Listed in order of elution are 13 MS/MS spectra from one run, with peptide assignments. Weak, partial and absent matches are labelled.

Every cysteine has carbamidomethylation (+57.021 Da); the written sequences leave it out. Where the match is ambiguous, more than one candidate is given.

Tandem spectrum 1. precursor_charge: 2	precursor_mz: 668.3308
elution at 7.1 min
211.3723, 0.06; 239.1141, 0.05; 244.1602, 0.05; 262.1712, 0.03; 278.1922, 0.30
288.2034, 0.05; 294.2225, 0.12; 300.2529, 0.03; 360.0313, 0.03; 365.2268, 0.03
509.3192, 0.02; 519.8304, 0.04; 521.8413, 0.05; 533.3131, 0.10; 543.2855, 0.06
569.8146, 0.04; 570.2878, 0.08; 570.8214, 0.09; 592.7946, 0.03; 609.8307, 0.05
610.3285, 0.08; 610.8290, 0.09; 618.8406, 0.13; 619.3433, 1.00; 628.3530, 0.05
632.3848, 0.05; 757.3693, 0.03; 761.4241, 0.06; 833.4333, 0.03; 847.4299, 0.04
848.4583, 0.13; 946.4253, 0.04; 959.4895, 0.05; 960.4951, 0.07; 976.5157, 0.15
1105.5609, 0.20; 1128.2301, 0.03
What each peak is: 278.1922 [y2 +PR[Label:13C(6)]]; 946.4253 [y8]; 262.1712 [b2 +K[Label:2H(4)]E]; 533.3131 [y5-H3PO4]; 632.3848 [y6-H3PO4]; 761.4241 [y7-H3PO4]; 848.4583 [y8-H3PO4]; 976.5157 [y9-H3PO4]; 1105.5609 [y10-H3PO4]; 244.1602 [b2-H2O]; 960.4951 [b9-H3PO4]; 619.3433 [parent-H3PO4(2+)]
Proposed peptide: K[Label:2H(4)]EQSEVSVS[Phospho]PR[Label:13C(6)] (prob. 55%) or K[Label:2H(4)]EQSEVS[Phospho]VSPR[Label:13C(6)] (prob. 45%)

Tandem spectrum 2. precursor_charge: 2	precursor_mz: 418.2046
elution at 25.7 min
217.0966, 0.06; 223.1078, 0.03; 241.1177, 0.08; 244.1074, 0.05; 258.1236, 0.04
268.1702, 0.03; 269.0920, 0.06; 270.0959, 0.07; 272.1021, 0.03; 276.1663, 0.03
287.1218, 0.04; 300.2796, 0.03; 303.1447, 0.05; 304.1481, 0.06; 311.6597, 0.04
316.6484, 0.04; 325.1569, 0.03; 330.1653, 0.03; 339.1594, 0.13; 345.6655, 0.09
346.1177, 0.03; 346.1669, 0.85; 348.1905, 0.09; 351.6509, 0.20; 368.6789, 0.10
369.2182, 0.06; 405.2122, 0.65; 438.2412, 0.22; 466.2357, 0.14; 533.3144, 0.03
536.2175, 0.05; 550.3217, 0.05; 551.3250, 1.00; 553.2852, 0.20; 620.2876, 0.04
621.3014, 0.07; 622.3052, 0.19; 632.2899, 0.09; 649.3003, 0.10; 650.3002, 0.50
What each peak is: 268.1702 [y2 +SR[Label:13C(6)]]; 369.2182 [y3 +T]; 536.2175 [y4 +S[Phospho]]; 649.3003 [y5 +L]; 325.1569 [y5(2+)]; 438.2412 [y4-H3PO4]; 551.3250 [y5-H3PO4]; 276.1663 [y5-H3PO4(2+)]
Proposed peptide: SVLS[Phospho]TSR[Label:13C(6)] (prob. 98%)
Intensity explained: 27%

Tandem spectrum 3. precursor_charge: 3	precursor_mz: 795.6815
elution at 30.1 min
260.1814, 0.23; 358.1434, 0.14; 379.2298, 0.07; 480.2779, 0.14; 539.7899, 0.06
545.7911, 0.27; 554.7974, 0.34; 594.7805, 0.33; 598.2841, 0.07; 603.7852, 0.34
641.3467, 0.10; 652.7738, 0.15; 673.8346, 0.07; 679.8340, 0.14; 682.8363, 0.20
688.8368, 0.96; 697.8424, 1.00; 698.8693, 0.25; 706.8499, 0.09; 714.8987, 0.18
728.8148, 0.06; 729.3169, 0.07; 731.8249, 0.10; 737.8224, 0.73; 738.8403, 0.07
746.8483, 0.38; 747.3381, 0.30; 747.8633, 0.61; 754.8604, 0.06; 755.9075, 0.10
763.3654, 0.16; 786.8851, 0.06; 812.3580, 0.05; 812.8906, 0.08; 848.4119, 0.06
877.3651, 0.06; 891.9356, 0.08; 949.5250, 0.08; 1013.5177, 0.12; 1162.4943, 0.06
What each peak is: 812.3580 [y15(2+)]; 763.3654 [y15-H3PO4(2+)]; 812.8906 [y16-H3PO4(2+)]; 848.4119 [y17-H3PO4(2+)]; 891.9356 [y18-H3PO4(2+)]; 358.1434 [b3-H2O]
Proposed peptide: EVM[Oxidation]ESAVGNSSGSGQNEES[Phospho]PR[Label:13C(6)]K[Label:2H(4)] (prob. 50%) or something else (prob. 50%)

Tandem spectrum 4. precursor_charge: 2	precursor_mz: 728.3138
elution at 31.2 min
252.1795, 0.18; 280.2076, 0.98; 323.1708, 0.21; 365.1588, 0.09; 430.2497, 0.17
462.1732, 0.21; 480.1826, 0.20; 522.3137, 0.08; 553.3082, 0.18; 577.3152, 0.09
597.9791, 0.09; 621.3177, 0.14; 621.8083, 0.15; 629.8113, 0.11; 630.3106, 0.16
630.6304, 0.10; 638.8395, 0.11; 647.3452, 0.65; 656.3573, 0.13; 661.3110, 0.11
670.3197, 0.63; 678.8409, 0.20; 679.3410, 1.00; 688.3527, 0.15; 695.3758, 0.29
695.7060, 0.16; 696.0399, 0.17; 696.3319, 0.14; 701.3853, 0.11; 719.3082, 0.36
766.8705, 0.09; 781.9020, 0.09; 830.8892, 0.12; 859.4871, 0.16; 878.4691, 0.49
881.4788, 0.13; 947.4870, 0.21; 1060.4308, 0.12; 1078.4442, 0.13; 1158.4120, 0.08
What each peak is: 280.2076 [y2 +VR[Label:13C(6)]]; 553.3082 [y5 +SAD]; 878.4691 [y8 +PLD]; 947.4870 [y9-H3PO4]; 480.1826 [b5-H3PO4]; 1078.4442 [b11-H3PO4]; 1158.4120 [b11-H2O]; 719.3082 [parent-H2O(2+)]
Proposed peptide: EGSHS[Phospho]PLDSADVR[Label:13C(6)] (prob. 80%) or EGS[Phospho]HSPLDSADVR[Label:13C(6)] (prob. 10%)

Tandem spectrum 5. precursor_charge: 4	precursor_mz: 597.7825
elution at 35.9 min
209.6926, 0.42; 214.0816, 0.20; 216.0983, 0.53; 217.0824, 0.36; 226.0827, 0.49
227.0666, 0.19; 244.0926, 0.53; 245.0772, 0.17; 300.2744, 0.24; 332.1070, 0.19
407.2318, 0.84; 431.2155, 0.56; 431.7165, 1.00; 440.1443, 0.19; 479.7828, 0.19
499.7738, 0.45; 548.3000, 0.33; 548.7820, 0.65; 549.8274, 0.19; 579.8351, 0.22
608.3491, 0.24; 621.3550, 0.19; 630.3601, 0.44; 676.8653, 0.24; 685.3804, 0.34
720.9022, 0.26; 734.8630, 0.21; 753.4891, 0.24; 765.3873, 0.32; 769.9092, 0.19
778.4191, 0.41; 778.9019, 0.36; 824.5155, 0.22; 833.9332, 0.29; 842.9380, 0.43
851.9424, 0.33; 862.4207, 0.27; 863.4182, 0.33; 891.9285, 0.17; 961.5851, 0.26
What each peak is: 407.2318 [y3 +PER[Label:13C(6)]]; 753.4891 [y6 +TLK[Label:2H(4)]]; 824.5155 [y7 +A]; 961.5851 [y8 +H]; 778.9019 [y13(2+)]; 244.0926 [b2 +NE]; 579.8351 [y10-H3PO4(2+)]; 630.3601 [y11-H3PO4(2+)]; 734.8630 [y12-NH3(2+)]; 851.9424 [y15-H3PO4(2+)]; 891.9285 [y15-H2O(2+)]; 226.0827 [b2-H2O]; 227.0666 [b2-NH3]; 216.0983 [a2]
Proposed peptide: NEGSSIEDAQTS[Phospho]QHATLK[Label:2H(4)]PER[Label:13C(6)] (prob. 85%) or something else (prob. 15%)
Intensity explained: 37%

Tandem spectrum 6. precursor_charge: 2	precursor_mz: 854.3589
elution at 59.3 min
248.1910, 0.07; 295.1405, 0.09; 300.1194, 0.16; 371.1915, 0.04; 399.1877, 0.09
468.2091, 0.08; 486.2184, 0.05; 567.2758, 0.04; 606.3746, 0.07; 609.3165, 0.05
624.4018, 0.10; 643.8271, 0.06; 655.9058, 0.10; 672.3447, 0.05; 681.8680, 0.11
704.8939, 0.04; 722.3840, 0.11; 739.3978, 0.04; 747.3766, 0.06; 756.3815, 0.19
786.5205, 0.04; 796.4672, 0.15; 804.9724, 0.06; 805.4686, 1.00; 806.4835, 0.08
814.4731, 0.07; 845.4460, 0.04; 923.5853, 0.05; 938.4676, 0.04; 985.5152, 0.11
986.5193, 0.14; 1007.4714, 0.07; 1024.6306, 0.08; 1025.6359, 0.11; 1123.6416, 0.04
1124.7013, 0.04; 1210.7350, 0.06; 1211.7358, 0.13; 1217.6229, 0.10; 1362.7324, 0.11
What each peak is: 722.3840 [y8]; 938.4676 [y10 +SE]; 1007.4714 [y11-H3PO4]; 1217.6229 [y13-H3PO4]; 609.3165 [y13-H3PO4(2+)]; 295.1405 [b4-H3PO4]
Proposed peptide: APGS[Phospho]PLS[Phospho]SEGAAGEGVR[Label:13C(6)] (prob. 85%) or APGS[Phospho]PLSS[Phospho]EGAAGEGVR[Label:13C(6)] (prob. 5%)
Intensity explained: 11%

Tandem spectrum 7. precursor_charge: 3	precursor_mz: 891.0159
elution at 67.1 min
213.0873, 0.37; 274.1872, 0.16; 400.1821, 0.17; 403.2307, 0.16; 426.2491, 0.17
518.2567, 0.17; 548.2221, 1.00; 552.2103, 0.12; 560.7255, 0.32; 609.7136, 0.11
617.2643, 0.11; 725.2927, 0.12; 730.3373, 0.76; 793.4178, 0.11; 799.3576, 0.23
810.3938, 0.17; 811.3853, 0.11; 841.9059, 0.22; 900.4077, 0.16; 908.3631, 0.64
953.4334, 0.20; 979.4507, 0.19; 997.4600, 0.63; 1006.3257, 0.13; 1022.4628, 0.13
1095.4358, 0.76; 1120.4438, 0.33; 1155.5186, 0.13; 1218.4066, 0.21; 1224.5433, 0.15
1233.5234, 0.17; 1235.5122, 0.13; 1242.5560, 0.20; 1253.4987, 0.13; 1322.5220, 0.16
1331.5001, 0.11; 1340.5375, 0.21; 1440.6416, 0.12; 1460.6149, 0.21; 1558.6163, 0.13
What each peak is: 274.1872 [y2 +VR]; 403.2307 [y3 +E]; 518.2567 [y4 +D]; 730.3373 [y6 +PD]; 1095.4358 [y9 +PTS[Phospho]]; 548.2221 [y9(2+)]; 1253.4987 [y11 +GT]; 1340.5375 [y12 +S]; 725.2927 [b6]; 1218.4066 [b10]; 609.7136 [b10(2+)]; 1331.5001 [b11 +I]; 799.3576 [y7-H3PO4]; 400.1821 [y7-H3PO4(2+)]; 900.4077 [y8-H3PO4]; 997.4600 [y9-H3PO4]; 1155.5186 [y11-H3PO4]; 1242.5560 [y12-H3PO4]; 1322.5220 [y12-H2O]; 426.2491 [b4-H3PO4]; 908.3631 [b8-H3PO4]; 1120.4438 [b10-H3PO4]; 560.7255 [b10-H3PO4(2+)]; 1233.5234 [b11-H3PO4]; 617.2643 [b11-H3PO4(2+)]; 213.0873 [int PD]
Proposed peptide: SRS[Phospho]LSNS[Phospho]NPDISGTPTS[Phospho]PDDEVR (prob. 50%) or S[Phospho]RSLSNS[Phospho]NPDISGTPTS[Phospho]PDDEVR (prob. 20%) or SRSLS[Phospho]NS[Phospho]NPDISGTPTS[Phospho]PDDEVR (prob. 10%) or SRS[Phospho]LS[Phospho]NSNPDISGTPTS[Phospho]PDDEVR (prob. 10%)

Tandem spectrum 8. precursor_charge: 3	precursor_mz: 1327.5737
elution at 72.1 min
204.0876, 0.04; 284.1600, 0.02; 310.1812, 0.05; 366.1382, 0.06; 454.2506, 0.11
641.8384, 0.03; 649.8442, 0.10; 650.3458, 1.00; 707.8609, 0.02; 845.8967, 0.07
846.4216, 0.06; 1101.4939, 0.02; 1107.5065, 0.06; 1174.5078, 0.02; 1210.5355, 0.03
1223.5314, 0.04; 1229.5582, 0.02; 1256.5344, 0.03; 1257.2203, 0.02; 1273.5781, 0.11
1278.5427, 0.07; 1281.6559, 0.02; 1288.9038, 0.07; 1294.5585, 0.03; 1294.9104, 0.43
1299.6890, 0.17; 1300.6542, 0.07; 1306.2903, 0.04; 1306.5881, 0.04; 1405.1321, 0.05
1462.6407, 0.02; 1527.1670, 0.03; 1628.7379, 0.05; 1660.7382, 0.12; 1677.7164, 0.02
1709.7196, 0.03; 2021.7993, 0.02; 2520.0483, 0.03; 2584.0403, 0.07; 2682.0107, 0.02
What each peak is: 454.2506 [y3 +SWR[Label:13C(6)]]; 1299.6890 [y10]; 650.3458 [y10(2+)]; 707.8609 [y11(2+) +D]; 845.8967 [y13(2+) +M[Oxidation]E]; 1709.7196 [y28(2+)]; 2682.0107 [b23]; 1281.6559 [y10-H2O]; 641.8384 [y10-NH3(2+)]; 1174.5078 [y19-H3PO4(2+)]; 1405.1321 [y23-H3PO4(2+)]; 1462.6407 [y24-H3PO4(2+)]; 1527.1670 [y25-H3PO4(2+)]; 1660.7382 [y28-H3PO4(2+)]; 284.1600 [b3-H2O]; 2584.0403 [b23-H3PO4]; 1294.9104 [parent-H3PO4(3+)]
Proposed peptide: LTSCTPGLEDEK[Label:2H(4)]EAS[Phospho]ENETDM[Oxidation]EDPR[Label:13C(6)]EIQTDSWR[Label:13C(6)] (prob. 65%) or LTSCTPGLEDEK[Label:2H(4)]EASENET[Phospho]DM[Oxidation]EDPR[Label:13C(6)]EIQTDSWR[Label:13C(6)] (prob. 25%)

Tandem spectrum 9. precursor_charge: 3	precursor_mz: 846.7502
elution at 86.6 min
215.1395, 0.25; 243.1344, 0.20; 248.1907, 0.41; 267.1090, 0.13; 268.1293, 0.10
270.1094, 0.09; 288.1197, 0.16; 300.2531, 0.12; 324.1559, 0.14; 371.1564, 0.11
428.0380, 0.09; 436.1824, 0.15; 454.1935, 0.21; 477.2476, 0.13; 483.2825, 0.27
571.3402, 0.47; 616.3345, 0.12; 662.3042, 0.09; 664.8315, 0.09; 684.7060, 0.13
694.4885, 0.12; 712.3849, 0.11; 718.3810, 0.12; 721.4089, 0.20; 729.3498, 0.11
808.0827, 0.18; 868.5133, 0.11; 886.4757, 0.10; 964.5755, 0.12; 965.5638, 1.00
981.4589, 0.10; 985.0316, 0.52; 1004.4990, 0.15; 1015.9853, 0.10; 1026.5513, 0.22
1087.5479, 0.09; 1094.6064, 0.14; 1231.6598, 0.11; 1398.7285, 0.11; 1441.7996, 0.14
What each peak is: 248.1907 [y2 +PK[Label:2H(4)]]; 571.3402 [y5 +PPE]; 868.5133 [y8 +PSL]; 965.5638 [y9 +P]; 483.2825 [y9(2+)]; 1094.6064 [y10 +E]; 1231.6598 [y11 +H]; 616.3345 [y11(2+)]; 1441.7996 [y13 +PI]; 721.4089 [y13(2+)]; 985.0316 [y18(2+)]; 288.1197 [b3 +ADT]; 1026.5513 [y19-H3PO4(2+)]; 270.1094 [b3-H2O]; 371.1564 [b4-H2O]; 215.1395 [int TI]; 267.1090 [int HE]; 324.1559 [int EPP]; 477.2476 [int PIHE]
Proposed peptide: ADTTT[Phospho]PTTIDPIHEPPSLPPEPK[Label:2H(4)] (prob. 85%) or something else (prob. 15%)
Intensity explained: 65%

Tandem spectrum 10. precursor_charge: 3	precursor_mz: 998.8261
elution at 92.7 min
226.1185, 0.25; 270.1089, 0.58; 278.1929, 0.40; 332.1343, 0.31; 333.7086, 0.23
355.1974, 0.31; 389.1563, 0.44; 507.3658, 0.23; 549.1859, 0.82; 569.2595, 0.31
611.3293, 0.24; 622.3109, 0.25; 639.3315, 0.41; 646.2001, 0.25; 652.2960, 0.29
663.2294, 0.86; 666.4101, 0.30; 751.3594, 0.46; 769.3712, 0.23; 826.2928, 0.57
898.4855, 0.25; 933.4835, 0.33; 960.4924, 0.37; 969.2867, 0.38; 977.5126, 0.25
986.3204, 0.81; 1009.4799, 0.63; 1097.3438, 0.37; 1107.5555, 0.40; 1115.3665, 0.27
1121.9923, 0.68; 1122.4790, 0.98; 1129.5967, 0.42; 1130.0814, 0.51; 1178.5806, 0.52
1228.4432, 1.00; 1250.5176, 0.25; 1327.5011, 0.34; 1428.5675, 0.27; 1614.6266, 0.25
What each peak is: 278.1929 [y2 +PR[Label:13C(6)]]; 666.4101 [y5 +PER[Label:13C(6)]]; 333.7086 [y5(2+)]; 1009.4799 [y18(2+)]; 1178.5806 [y21(2+) +PQL]; 639.3315 [b6]; 1129.5967 [y21-H3PO4(2+)]; 960.4924 [b9-NH3]; 611.3293 [a6]
Proposed peptide: WPQGAVPQLPPSAPATSEMTTT[Phospho]PER[Label:13C(6)]PR[Label:13C(6)] (prob. 25%) or WPQGAVPQLPPSAPATS[Phospho]EMTTTPER[Label:13C(6)]PR[Label:13C(6)] (prob. 10%) or WPQGAVPQLPPS[Phospho]APATSEMTTTPER[Label:13C(6)]PR[Label:13C(6)] (prob. 5%) or WPQGAVPQLPPSAPATSEMTT[Phospho]TPER[Label:13C(6)]PR[Label:13C(6)] (prob. 5%) or something else (prob. 55%)

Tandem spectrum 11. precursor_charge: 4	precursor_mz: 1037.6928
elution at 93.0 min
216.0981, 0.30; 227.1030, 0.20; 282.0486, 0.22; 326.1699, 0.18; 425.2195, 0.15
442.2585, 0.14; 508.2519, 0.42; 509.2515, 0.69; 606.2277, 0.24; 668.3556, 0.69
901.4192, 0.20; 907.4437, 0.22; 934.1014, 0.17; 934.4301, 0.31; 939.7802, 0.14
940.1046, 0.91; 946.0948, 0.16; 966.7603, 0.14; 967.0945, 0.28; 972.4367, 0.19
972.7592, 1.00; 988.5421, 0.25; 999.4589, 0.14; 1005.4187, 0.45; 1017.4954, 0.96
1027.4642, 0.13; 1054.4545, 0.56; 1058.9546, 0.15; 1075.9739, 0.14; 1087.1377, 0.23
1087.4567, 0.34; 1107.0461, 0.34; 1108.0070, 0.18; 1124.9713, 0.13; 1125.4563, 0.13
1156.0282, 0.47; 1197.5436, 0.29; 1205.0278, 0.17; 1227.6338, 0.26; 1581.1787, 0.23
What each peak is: 216.0981 [b2 +SQ]; 1058.9546 [y19-H3PO4(2+)]; 1581.1787 [y28-H3PO4(2+)]; 1197.5436 [b12-NH3]
Proposed peptide: SQSASVESIPEVLEECTSPADHSDSAS[Phospho]VHDM[Oxidation]DYVNPR[Label:13C(6)] (prob. 20%) or SQSASVESIPEVLEECTSPADHSDS[Phospho]ASVHDM[Oxidation]DYVNPR[Label:13C(6)] (prob. 10%) or SQSASVESIPEVLEECTSPADHS[Phospho]DSASVHDM[Oxidation]DYVNPR[Label:13C(6)] (prob. 10%) or SQSASVESIPEVLEECTS[Phospho]PADHSDSASVHDM[Oxidation]DYVNPR[Label:13C(6)] (prob. 5%) or something else (prob. 55%)

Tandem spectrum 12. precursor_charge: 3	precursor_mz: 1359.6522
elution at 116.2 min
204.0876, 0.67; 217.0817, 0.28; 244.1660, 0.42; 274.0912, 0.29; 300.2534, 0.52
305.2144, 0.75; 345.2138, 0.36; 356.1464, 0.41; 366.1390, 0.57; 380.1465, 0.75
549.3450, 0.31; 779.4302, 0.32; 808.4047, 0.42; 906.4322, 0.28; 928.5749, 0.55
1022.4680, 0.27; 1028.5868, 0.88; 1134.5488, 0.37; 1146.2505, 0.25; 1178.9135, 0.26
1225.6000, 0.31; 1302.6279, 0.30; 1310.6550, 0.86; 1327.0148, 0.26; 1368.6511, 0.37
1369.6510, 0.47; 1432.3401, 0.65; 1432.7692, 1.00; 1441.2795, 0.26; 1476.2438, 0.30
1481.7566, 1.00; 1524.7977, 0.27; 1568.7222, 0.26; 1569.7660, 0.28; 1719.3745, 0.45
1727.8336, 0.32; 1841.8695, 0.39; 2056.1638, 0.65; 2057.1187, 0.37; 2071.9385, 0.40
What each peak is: 305.2144 [y3 +PGK[Label:2H(4)]]; 928.5749 [y9]; 2056.1638 [y19]; 1028.5868 [y19(2+)]; 1441.2795 [y27(2+)]; 1524.7977 [y28(2+) +S[Phospho]]; 1719.3745 [y31(2+) +EEM]; 217.0817 [b2 +TD]; 380.1465 [b3 +Y]; 1432.7692 [y27-NH3(2+)]; 1327.0148 [parent-H3PO4(3+)]; 356.1464 [int PEE]
Proposed peptide: TDYYPEEMS[Phospho]PPLMNSVSPPQALLQENHPSVIVQPGK[Label:2H(4)] (prob. 35%) or TDYYPEEMSPPLMNSVS[Phospho]PPQALLQENHPSVIVQPGK[Label:2H(4)] (prob. 15%) or TDYYPEEMSPPLMNS[Phospho]VSPPQALLQENHPSVIVQPGK[Label:2H(4)] (prob. 5%) or something else (prob. 45%)

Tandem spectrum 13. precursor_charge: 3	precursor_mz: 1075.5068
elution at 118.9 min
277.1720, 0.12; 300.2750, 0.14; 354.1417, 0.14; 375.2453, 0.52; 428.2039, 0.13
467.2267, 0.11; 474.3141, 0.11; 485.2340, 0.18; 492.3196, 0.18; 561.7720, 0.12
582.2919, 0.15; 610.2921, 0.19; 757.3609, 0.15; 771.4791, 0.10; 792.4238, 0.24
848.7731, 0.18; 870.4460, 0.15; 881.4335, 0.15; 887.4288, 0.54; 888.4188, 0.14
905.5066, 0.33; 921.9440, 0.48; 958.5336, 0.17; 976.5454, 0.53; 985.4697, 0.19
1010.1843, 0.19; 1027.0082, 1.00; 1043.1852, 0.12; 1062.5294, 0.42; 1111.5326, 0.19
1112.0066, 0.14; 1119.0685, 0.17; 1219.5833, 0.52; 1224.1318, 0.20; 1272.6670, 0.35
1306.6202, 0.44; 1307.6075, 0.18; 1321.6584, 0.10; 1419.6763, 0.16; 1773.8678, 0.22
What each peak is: 428.2039 [y3 +SCR[Label:13C(6)]]; 757.3609 [y6 +SLE]; 870.4460 [y7 +L]; 985.4697 [y8 +D]; 561.7720 [y9(2+) +H]; 1219.5833 [y10 +P]; 610.2921 [y10(2+)]; 1306.6202 [y11 +S]; 1419.6763 [y12 +I]; 1773.8678 [y16]; 887.4288 [y16(2+)]; 1111.5326 [y20(2+)]; 1321.6584 [y24(2+)]; 921.9440 [y17-H3PO4(2+)]; 1027.0082 [y19-H3PO4(2+)]; 1062.5294 [y20-H3PO4(2+)]; 1119.0685 [y21-H3PO4(2+)]; 1224.1318 [y23-H3PO4(2+)]; 1272.6670 [y24-H3PO4(2+)]; 485.2340 [b6-H3PO4]; 582.2919 [b7-H3PO4]; 792.4238 [b9-H3PO4]; 905.5066 [b10-H3PO4]; 976.5454 [b11-H3PO4]; 492.3196 [int PPILA]
Proposed peptide: ASGSLS[Phospho]PPILAPLS[Phospho]PGAEISPHDLSLESCR[Label:13C(6)] (prob. 60%) or ASGS[Phospho]LSPPILAPLS[Phospho]PGAEISPHDLSLESCR[Label:13C(6)] (prob. 25%) or AS[Phospho]GSLSPPILAPLS[Phospho]PGAEISPHDLSLESCR[Label:13C(6)] (prob. 15%)

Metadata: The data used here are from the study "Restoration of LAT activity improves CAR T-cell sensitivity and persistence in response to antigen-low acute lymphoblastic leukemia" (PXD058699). Source species: Homo sapiens. Experimental condition: strain: Jurkat (CD22BBz CAR clone) co-incubated with NALM6; material: cells; time: 15 min co-incubation; extract: phosphopeptides (TiO2 and Fe-NTA enrichment); fraction: high pH fraction 5. Protein digestion was performed with trypsin. For these measurements the instrument was Q Exactive HF-X and fragmentation was done by HCD.